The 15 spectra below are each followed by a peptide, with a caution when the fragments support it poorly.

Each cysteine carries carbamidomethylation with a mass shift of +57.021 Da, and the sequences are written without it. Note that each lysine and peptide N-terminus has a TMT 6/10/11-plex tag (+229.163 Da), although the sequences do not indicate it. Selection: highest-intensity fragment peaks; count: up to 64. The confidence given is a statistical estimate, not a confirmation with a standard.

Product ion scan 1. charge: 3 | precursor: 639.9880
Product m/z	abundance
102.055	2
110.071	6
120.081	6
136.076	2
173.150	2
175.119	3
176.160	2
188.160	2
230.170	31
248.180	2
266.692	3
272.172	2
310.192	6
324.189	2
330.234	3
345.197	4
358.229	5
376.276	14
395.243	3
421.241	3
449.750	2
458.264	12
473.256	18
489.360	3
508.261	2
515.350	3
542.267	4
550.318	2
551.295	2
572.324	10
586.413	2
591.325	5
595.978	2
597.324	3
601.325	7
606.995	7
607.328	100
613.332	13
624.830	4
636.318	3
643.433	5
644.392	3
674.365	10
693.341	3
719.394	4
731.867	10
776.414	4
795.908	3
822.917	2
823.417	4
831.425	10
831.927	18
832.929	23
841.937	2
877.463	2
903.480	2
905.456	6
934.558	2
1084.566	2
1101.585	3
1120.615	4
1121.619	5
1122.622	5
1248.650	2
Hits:
#1 QDVFGEGS(ph)QERK (almost certain, 99%)
Modifications: phosphorylation on S8
Matched intensity: 57%
Taxon: Rattus norvegicus
Order taken from the database: G7-S8, Q9-E10
Annotated peaks: {"102.055": "Imm-E", "120.081": "Imm-F", "230.170": "intact tag", "266.692": "y2++", "330.234": "a1", "358.229": "b1", "376.276": "y1", "395.243": "y4++", "458.264": "y6-H3PO4++", "473.256": "b2", "515.350": "y2-NH3", "551.295": "y8-H3PO4++", "572.324": "b3", "607.328": "precursor-H3PO4+++", "624.830": "y9-H3PO4++", "644.392": "y3-NH3", "674.365": "y10-H3PO4++", "719.394": "b4", "776.414": "b5", "877.463": "a6", "905.456": "b6", "1101.585": "y8-H3PO4", "1248.650": "y9-H3PO4"}

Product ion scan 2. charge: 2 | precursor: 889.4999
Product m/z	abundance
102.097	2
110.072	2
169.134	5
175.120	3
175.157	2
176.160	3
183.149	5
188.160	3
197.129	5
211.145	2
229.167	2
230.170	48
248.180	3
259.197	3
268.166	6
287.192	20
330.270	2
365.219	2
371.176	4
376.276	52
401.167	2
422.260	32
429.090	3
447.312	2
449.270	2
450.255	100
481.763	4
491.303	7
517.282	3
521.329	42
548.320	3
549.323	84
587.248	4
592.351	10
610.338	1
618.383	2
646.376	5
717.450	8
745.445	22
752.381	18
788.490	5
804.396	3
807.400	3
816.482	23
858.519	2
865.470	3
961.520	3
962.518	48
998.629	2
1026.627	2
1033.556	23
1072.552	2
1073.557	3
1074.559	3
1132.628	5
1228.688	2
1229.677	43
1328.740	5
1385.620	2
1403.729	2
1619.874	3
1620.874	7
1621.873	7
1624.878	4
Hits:
#1 GYVPVAPICTDK (almost certain, 99%)
Modifications: only the fixed ones
Matched intensity: 89%
Order taken from the database: none
Annotated peaks: {"169.134": "int VP-CO", "183.149": "int PI-CO", "197.129": "int VP", "211.145": "int PI", "230.170": "intact tag", "259.197": "a1", "268.166": "int PVA", "287.192": "b1", "365.219": "int PVAP", "371.176": "int PIC", "376.276": "y1", "422.260": "a2", "450.255": "b2", "481.763": "y6++", "491.303": "y2", "517.282": "y7++", "521.329": "a3", "549.323": "b3", "587.248": "int PICTD", "592.351": "y3", "618.383": "a4", "646.376": "b4", "717.450": "a5", "745.445": "b5", "752.381": "y4", "788.490": "a6", "816.482": "b6", "865.470": "y5", "962.518": "y6", "998.629": "a8", "1026.627": "b8", "1033.556": "y7", "1132.628": "y8", "1229.677": "y9", "1328.740": "y10"}

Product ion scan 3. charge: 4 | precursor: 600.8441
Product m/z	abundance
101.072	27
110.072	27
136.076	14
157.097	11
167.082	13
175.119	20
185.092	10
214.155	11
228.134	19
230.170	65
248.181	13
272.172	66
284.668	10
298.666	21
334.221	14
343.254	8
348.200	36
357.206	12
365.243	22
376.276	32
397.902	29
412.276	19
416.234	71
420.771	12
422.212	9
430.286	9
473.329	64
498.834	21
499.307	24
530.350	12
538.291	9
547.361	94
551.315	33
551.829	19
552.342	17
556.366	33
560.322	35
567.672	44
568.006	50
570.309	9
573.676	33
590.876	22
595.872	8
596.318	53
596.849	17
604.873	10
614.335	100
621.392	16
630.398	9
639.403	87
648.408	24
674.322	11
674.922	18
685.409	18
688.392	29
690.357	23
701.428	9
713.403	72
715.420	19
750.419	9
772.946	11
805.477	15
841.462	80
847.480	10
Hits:
#1 ADPTVQLAPSPPKS(ph)PK (almost certain, 98%)
Modifications: phosphorylation on S14
Matched intensity: 53%
Taxon: Rattus norvegicus
Order taken from the database: A1-D2, P3-T4, L7-A8, P9-S10, P11-S14
Annotated peaks: {"101.072": "Imm-Q", "157.097": "int PS-CO", "167.082": "int PS-H2O", "185.092": "int PS", "228.134": "int VQ", "230.170": "intact tag", "376.276": "y1", "397.902": "y6+++", "416.234": "b2", "473.329": "y2", "498.834": "y5-H3PO4++", "547.361": "y6-H3PO4++", "590.876": "y7-H3PO4++", "596.318": "b4-H2O", "614.335": "b4", "639.403": "y8-H3PO4++", "674.922": "y9-H3PO4++", "685.409": "a5", "688.392": "y8++", "713.403": "b5", "841.462": "b6"}

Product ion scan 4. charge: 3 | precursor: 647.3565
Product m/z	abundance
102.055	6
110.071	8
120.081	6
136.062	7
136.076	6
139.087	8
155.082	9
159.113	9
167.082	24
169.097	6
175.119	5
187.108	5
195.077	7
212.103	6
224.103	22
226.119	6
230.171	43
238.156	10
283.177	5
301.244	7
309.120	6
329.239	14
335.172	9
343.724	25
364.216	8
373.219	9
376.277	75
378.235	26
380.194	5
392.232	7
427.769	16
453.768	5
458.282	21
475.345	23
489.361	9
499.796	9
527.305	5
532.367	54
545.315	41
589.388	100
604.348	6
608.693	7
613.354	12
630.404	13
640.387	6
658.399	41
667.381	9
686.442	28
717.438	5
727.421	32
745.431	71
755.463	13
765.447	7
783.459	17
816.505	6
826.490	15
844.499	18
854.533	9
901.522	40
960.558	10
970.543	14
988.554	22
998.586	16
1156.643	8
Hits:
#1 VESISVGSVS(ph)PGGVK (almost certain, 99%)
Modifications: phosphorylation on S10
Matched intensity: 79%
Order taken from the database: V9-S10
Annotated peaks: {"102.055": "Imm-E", "155.082": "int PG", "159.113": "int SV-CO", "169.097": "int SV-H2O", "187.108": "int SV", "212.103": "int PGG", "230.171": "intact tag", "301.244": "a1", "329.239": "b1", "343.724": "y5++", "376.277": "y1", "378.235": "y6-H3PO4++", "427.769": "y7-H3PO4++", "458.282": "b2", "475.345": "y2", "499.796": "y9-H3PO4++", "527.305": "b3-H2O", "532.367": "y3", "545.315": "b3", "589.388": "y4", "630.404": "a4", "640.387": "b4-H2O", "658.399": "b4", "686.442": "y5", "717.438": "a5", "727.421": "b5-H2O", "745.431": "b5", "755.463": "y6-H3PO4", "816.505": "a6", "826.490": "b6-H2O", "844.499": "b6", "854.533": "y7-H3PO4", "901.522": "b7", "960.558": "a8", "970.543": "b8-H2O", "988.554": "b8", "998.586": "y9-H3PO4", "1156.643": "b10-H3PO4"}

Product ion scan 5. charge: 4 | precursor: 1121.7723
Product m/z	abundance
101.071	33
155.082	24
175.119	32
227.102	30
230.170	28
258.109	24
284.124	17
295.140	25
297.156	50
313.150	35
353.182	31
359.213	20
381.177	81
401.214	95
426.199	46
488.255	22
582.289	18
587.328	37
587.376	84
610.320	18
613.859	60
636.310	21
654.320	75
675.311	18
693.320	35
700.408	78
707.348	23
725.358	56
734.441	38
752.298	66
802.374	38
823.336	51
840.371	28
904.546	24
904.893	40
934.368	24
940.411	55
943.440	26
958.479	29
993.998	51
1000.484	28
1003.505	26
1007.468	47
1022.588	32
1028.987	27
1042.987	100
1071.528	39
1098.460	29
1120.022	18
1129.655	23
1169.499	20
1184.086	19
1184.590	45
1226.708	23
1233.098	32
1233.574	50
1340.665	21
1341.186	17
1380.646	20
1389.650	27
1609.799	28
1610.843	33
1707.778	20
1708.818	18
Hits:
#1 EEVIPRS(ph)PEPCPGQQAPGPEPSQPAQELAFQAPSS(ph)PER (almost certain, 98%)
Modifications: phosphorylation on S7 and phosphorylation on S35
Matched intensity: 66%
Taxon: Rattus norvegicus
Order taken from the database: P5-C11, P12-Q14, P17-G18, P19-Q23, P24-L28, F30-Q31, P33-S35, P36-E37
Annotated peaks: {"101.071": "Imm-Q", "155.082": "int PG", "175.119": "y1", "227.102": "int PE", "230.170": "intact tag", "258.109": "int QE", "284.124": "int GPE", "295.140": "int PSQ-H2O", "297.156": "int QAP", "313.150": "int PSQ", "359.213": "b1", "381.177": "int PGPE", "401.214": "y3", "426.199": "int PAQE", "488.255": "b2", "587.328": "b3", "610.320": "int PAQELA", "654.320": "y6-H3PO4", "700.408": "b4", "725.358": "y7-H3PO4", "752.298": "y6", "802.374": "b11++", "823.336": "y7", "934.368": "y8-NH3", "943.440": "b14++", "958.479": "b15-H3PO4++", "993.998": "b16-H3PO4++", "1000.484": "y9-H3PO4", "1007.468": "b15++", "1022.588": "b7-H3PO4", "1042.987": "b16++", "1071.528": "y10-H3PO4", "1098.460": "y9", "1120.022": "b18++", "1169.499": "y10", "1184.086": "b20-H3PO4++", "1184.590": "b20-H3PO4++ isotope", "1609.799": "y15-H3PO4", "1707.778": "y15"}

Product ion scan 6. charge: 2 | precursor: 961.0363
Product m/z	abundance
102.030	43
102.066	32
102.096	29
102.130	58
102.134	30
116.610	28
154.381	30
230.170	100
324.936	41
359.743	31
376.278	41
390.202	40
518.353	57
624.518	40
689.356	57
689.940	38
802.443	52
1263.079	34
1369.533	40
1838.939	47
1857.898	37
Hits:
#1 CLGELICTLNAAK (highly likely, 90%)
Modifications: only the fixed ones
Matched intensity: 38%
Order taken from the database: L2-E4, I6-N10
Annotated peaks: {"230.170": "intact tag", "376.278": "y1", "390.202": "b1", "518.353": "y3", "689.356": "b4", "802.443": "b5"}

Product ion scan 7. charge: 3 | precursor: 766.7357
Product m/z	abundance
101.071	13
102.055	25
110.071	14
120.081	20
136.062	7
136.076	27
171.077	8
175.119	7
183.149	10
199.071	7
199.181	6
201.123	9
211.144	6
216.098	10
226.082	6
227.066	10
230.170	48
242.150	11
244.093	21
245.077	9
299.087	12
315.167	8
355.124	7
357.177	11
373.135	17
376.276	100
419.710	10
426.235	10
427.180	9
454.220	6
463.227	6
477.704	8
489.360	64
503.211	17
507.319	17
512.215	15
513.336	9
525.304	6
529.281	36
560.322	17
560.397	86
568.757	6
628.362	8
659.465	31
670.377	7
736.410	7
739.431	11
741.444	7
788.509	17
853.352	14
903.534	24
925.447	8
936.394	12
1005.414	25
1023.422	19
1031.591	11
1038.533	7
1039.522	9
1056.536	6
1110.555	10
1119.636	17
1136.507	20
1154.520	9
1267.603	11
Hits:
#1 ETS(ph)PETSLIQDEVALK (highly likely, 85%)
#2 ET(ph)SPETSLIQDEVALK (less likely, 15%)
Same sequence; the site is what is uncertain.
Modifications: phosphorylation on S3
Matched intensity: 63%
Taxon: Rattus norvegicus
Order taken from the database: E1-E5, T6-L8
Annotated peaks for the leading candidate: {"101.071": "Imm-Q", "102.055": "Imm-E", "201.123": "int SL", "216.098": "int QD-CO", "227.066": "int DE-H2O", "230.170": "intact tag", "242.150": "int IQ", "244.093": "int QD", "245.077": "int DE", "355.124": "int QDE-H2O", "357.177": "int IQD", "373.135": "int QDE", "376.276": "y1", "489.360": "y2", "529.281": "b3-H3PO4", "560.397": "y3", "659.465": "y4", "788.509": "y5", "853.352": "b5", "903.534": "y6", "936.394": "b6-H2O", "1023.422": "b7-H2O", "1031.591": "y7", "1056.536": "b8-H3PO4", "1136.507": "b8-H2O", "1154.520": "b8", "1267.603": "b9"}

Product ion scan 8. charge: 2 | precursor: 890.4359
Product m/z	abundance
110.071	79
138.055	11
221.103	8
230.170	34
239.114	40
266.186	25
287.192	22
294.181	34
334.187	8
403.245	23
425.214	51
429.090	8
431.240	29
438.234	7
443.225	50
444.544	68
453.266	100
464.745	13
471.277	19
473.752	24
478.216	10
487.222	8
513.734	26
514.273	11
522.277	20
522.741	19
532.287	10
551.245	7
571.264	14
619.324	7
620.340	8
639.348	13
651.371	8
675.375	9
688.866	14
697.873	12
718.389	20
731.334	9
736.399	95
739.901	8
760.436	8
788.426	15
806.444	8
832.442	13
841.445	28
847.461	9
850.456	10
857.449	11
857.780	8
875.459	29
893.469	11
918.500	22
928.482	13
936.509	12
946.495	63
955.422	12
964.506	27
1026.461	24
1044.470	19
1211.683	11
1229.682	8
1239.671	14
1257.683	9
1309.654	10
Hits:
#1 GPS(ph)PTHSAPPVHTSV (highly likely, 90%)
Modifications: phosphorylation on S3
Matched intensity: 71%
Taxon: Rattus norvegicus
Order taken from the database: P2-S3, P4-S7, P10-V11, H12-V15
Annotated peaks: {"110.071": "Imm-H", "221.103": "int TH-H2O", "230.170": "intact tag", "239.114": "int TH", "287.192": "b1", "294.181": "int PPV", "334.187": "int PVH", "425.214": "y4-H2O", "431.240": "int PPVH", "438.234": "b7-H3PO4++", "443.225": "y4", "453.266": "b3-H3PO4", "473.752": "b8-H3PO4++", "478.216": "b7-H2O++", "487.222": "b7++", "513.734": "b8-H2O++", "522.277": "b9-H3PO4++", "522.741": "b8++", "532.287": "int PPVHT", "551.245": "b3", "571.264": "b9++", "619.324": "int PPVHTS", "620.340": "b11-H3PO4++", "639.348": "y6", "651.371": "b5-H3PO4", "688.866": "b12-H3PO4++", "718.389": "y7-H2O", "731.334": "b5-H2O", "736.399": "y7", "788.426": "b6-H3PO4", "841.445": "precursor-H3PO4++", "875.459": "b7-H3PO4", "946.495": "b8-H3PO4", "955.422": "b7-H2O", "1026.461": "b8-H2O", "1044.470": "b8", "1239.671": "b11-H3PO4"}

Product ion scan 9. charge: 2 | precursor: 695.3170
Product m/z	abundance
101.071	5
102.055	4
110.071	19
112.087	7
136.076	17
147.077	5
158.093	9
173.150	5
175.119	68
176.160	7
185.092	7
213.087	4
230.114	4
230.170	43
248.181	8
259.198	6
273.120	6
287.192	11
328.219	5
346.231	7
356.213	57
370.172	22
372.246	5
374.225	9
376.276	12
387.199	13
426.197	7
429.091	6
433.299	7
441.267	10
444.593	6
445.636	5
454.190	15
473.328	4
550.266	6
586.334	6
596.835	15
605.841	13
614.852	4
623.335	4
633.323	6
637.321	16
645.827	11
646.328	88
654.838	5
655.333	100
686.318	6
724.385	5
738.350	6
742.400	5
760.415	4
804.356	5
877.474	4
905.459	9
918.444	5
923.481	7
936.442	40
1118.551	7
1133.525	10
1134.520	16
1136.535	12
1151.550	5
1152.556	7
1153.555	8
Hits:
#1 GS(ph)PTSTYPDR (almost certain, 99%)
Modifications: phosphorylation on S2
Matched intensity: 53%
Taxon: Rattus norvegicus
Order taken from the database: P3-T4, S5-T6, P8-D9
Annotated peaks: {"112.087": "Imm-R-NH3", "136.076": "Imm-Y", "158.093": "y1-NH3", "175.119": "y1", "185.092": "int PD-CO", "213.087": "int PD", "230.170": "intact tag", "259.198": "a1", "273.120": "y2-NH3", "287.192": "b1", "356.213": "b2-H3PO4", "370.172": "y3-NH3", "387.199": "y3", "426.197": "a2", "454.190": "b2", "550.266": "y4", "646.328": "precursor-H3PO4++", "686.318": "precursor-H2O++", "738.350": "y6", "742.400": "b6-H3PO4", "905.459": "b7-H3PO4", "936.442": "y8"}

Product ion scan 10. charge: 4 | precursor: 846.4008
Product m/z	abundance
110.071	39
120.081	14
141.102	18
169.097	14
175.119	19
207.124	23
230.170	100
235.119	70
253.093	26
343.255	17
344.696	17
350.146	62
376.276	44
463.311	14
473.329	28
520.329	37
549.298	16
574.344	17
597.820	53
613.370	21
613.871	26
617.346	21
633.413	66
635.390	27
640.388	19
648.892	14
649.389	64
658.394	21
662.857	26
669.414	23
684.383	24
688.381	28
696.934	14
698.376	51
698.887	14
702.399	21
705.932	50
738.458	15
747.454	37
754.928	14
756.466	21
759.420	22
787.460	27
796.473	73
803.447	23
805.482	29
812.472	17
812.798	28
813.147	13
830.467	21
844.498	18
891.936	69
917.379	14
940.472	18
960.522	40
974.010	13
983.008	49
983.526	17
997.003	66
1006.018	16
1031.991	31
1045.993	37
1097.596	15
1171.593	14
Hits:
#1 SSGLQTPECLS(ph)REGS(ph)PIPHDPDLGSK (about even, 55%)
#2 SSGLQT(ph)PECLSREGS(ph)PIPHDPDLGSK (less likely, 25%)
#3 SSGLQT(ph)PECLS(ph)REGSPIPHDPDLGSK (less likely, 5%)
Same sequence; the site is what is uncertain.
Annotated peaks for the leading candidate: {"110.071": "Imm-H", "230.170": "intact tag", "350.146": "int PHD", "376.276": "y1", "463.311": "y2", "520.329": "y3", "549.298": "y8++", "574.344": "b4", "597.820": "y9++", "633.413": "y4", "684.383": "b5-H2O", "702.399": "b5", "803.447": "b6", "960.522": "y7", "1045.993": "b17-H3PO4++"}

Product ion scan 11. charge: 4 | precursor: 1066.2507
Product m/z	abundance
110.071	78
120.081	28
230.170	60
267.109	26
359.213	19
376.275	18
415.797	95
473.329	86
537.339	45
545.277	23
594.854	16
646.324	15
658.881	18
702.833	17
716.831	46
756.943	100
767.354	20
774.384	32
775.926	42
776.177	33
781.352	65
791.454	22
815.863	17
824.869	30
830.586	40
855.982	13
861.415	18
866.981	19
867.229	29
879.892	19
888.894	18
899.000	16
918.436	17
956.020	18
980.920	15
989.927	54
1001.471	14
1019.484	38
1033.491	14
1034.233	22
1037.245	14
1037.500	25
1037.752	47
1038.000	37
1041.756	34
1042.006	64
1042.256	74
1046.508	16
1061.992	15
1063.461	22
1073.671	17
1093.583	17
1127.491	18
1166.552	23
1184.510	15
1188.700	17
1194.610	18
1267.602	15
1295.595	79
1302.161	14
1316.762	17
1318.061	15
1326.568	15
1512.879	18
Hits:
#1 EGETQSGTFEHESQSDFQNSQS(ph)PVQDQDKPK (highly likely, 95%)
Modifications: phosphorylation on S22
Matched intensity: 81%
Taxon: Rattus norvegicus
Order taken from the database: G2-E3, S15-D16, S20-S22, P23-V24, Q27-D28
Annotated peaks: {"110.071": "Imm-H", "120.081": "Imm-F", "230.170": "intact tag", "267.109": "int EH", "359.213": "b1", "376.275": "y1", "415.797": "y3++", "473.329": "y2", "537.339": "y5++", "545.277": "b3", "594.854": "y6++", "646.324": "b4", "658.881": "y7++", "716.831": "b11++", "756.943": "y9++", "774.384": "b5", "781.352": "b12++", "791.454": "y10-H3PO4++", "815.863": "b13-H2O++", "824.869": "b13++", "830.586": "y3", "861.415": "b6", "879.892": "b14-H2O++", "888.894": "b14++", "899.000": "y12-H3PO4++", "918.436": "b7", "956.020": "y13-H3PO4++", "980.920": "b16-H2O++", "989.927": "b16++", "1001.471": "b8-H2O", "1019.484": "b8", "1041.756": "precursor-H3PO4++++", "1042.006": "precursor-H3PO4++++ isotope", "1042.256": "precursor-H3PO4++++ 2nd isotope", "1061.992": "precursor-NH3++++", "1063.461": "b17++", "1073.671": "y5", "1093.583": "y15-H3PO4++", "1127.491": "b18++", "1166.552": "b9", "1184.510": "b19++", "1188.700": "y6", "1194.610": "y17-H3PO4++", "1267.602": "a10", "1295.595": "b10", "1302.161": "y19-H3PO4++", "1316.762": "y7", "1326.568": "b22-H3PO4++", "1512.879": "y9"}

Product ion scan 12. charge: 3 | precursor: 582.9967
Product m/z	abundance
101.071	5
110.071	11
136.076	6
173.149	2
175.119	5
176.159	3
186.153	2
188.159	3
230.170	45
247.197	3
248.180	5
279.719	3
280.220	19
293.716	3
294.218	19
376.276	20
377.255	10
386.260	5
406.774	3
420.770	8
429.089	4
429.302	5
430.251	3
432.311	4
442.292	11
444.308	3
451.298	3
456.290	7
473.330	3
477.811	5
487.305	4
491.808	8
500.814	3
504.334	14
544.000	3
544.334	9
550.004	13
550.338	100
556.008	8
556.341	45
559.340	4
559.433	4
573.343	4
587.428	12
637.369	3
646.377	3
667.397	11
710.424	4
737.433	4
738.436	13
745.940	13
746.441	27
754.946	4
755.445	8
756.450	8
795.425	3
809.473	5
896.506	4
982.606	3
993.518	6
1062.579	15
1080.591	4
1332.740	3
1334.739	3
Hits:
#1 KPS(ph)SAAYQK (highly likely, 90%)
#2 KPSS(ph)AAYQK (less likely, 5%)
Same sequence; the site is what is uncertain.
Modifications: phosphorylation on S3
Matched intensity: 54%
Taxon: Rattus norvegicus
Order taken from the database: P2-S3
Annotated peaks for the leading candidate: {"101.071": "Imm-Q", "136.076": "Imm-Y", "230.170": "intact tag", "294.218": "b1++", "376.276": "y1", "377.255": "b3-H3PO4++", "420.770": "b4-H3PO4++", "456.290": "b5-H3PO4++", "487.305": "y2-NH3", "491.808": "b6-H3PO4++", "504.334": "y2", "550.338": "precursor-H3PO4+++", "559.433": "a1", "573.343": "b7-H3PO4++", "587.428": "b1", "637.369": "b8-H3PO4++", "667.397": "y3", "738.436": "y4", "809.473": "y5", "896.506": "y6", "982.606": "b6-H3PO4", "1062.579": "b6-H2O", "1080.591": "b6"}

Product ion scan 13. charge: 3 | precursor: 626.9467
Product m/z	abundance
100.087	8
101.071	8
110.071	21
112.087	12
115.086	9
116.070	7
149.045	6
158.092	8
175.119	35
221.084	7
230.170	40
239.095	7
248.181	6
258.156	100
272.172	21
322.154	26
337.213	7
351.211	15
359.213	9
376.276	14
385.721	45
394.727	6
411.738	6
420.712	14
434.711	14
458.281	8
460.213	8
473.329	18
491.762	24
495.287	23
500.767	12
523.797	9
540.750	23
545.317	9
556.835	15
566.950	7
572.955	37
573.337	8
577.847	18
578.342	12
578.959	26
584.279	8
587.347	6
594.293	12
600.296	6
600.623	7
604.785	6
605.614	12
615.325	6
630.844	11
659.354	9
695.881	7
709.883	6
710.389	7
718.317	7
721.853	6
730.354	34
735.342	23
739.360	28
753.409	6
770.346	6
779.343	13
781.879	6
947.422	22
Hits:
#1 EVSRS(ph)PDQFSDM(ox)R (almost certain, 98%)
Modifications: phosphorylation on S5 and oxidation on M12
Matched intensity: 53%
Order taken from the database: P6-D7, F9-D11
Annotated peaks: {"101.071": "Imm-Q", "112.087": "Imm-R-NH3", "158.092": "y1-NH3", "175.119": "y1", "230.170": "intact tag", "258.156": "y2-CH4SO", "322.154": "y2", "351.211": "b4++", "359.213": "b1", "385.721": "b5-H3PO4++", "434.711": "b5++", "458.281": "b2", "460.213": "y4-CH4SO", "491.762": "b7-H3PO4++", "540.750": "b7++", "545.317": "b3", "594.293": "precursor-H3PO4+++", "604.785": "b8++", "605.614": "precursor-CH4SO+++", "730.354": "b11-H3PO4++", "735.342": "y6-CH4SO", "779.343": "b11++", "947.422": "y8-CH4SO"}

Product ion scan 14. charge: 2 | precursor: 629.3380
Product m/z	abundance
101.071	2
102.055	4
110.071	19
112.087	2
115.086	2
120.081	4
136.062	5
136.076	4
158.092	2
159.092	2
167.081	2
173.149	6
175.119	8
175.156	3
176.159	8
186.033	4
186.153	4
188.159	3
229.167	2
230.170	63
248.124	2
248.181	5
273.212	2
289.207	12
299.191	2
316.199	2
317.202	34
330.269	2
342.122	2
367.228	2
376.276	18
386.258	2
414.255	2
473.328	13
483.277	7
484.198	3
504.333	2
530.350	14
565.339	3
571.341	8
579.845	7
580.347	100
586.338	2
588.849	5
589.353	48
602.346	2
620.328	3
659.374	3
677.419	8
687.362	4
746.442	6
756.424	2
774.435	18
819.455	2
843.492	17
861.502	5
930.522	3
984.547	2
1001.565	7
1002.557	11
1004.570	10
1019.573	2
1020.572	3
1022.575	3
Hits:
#1 SPS(ph)FGPK (almost certain, 98%)
Modifications: phosphorylation on S3
Matched intensity: 55%
Taxon: Rattus norvegicus
Order taken from the database: none
Annotated peaks: {"120.081": "Imm-F", "230.170": "intact tag", "289.207": "a1", "317.202": "b1", "376.276": "y1", "386.258": "a2", "414.255": "b2", "473.328": "y2", "483.277": "b3-H3PO4", "530.350": "y3", "580.347": "precursor-H3PO4++", "620.328": "precursor-H2O++", "677.419": "y4", "687.362": "b5-H3PO4", "746.442": "y5-H3PO4", "843.492": "y6-H3PO4"}

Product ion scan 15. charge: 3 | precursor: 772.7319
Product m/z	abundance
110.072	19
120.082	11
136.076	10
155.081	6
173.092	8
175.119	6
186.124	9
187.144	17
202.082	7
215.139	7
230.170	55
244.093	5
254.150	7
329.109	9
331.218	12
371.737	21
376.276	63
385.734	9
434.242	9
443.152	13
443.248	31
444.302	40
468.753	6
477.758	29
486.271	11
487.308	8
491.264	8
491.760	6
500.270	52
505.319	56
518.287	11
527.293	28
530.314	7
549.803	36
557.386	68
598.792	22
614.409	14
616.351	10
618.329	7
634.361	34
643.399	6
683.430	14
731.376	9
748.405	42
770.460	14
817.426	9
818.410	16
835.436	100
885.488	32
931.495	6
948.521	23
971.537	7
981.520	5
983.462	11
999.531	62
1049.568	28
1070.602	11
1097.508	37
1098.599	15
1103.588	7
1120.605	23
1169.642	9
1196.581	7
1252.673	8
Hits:
#1 TILGS(ph)SDNVATLSNEEK (highly likely, 85%)
#2 TILGSS(ph)DNVATLSNEEK (less likely, 15%)
Same sequence; the site is what is uncertain.
Modifications: phosphorylation on S5
Matched intensity: 68%
Taxon: Rattus norvegicus
Order taken from the database: S5-D7
Annotated peaks for the leading candidate: {"155.081": "int AT-H2O", "173.092": "int AT", "187.144": "int TL-CO", "202.082": "int SN", "215.139": "int TL", "230.170": "intact tag", "244.093": "int NE", "331.218": "b1", "376.276": "y1", "444.302": "b2", "487.308": "y2-H2O", "505.319": "y2", "557.386": "b3", "614.409": "b4", "616.351": "y3-H2O", "634.361": "y3", "683.430": "b5-H3PO4", "731.376": "y4-NH3", "748.405": "y4", "770.460": "b6-H3PO4", "817.426": "y5-H2O", "818.410": "y5-NH3", "835.436": "y5", "885.488": "b7-H3PO4", "931.495": "y6-NH3", "948.521": "y6", "983.462": "b7", "999.531": "b8-H3PO4", "1049.568": "y7", "1097.508": "b8", "1098.599": "b9-H3PO4", "1103.588": "y8-NH3", "1120.605": "y8", "1169.642": "b10-H3PO4", "1196.581": "b9"}

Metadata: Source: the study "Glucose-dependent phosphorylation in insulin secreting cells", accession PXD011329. Source species: Rattus norvegicus. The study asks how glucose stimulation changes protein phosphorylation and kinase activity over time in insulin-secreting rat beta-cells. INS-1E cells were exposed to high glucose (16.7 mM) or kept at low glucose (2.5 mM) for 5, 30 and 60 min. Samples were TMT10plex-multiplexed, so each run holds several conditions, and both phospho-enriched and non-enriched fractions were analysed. enzyme=trypsin. These spectra were measured on LTQ Orbitrap Elite.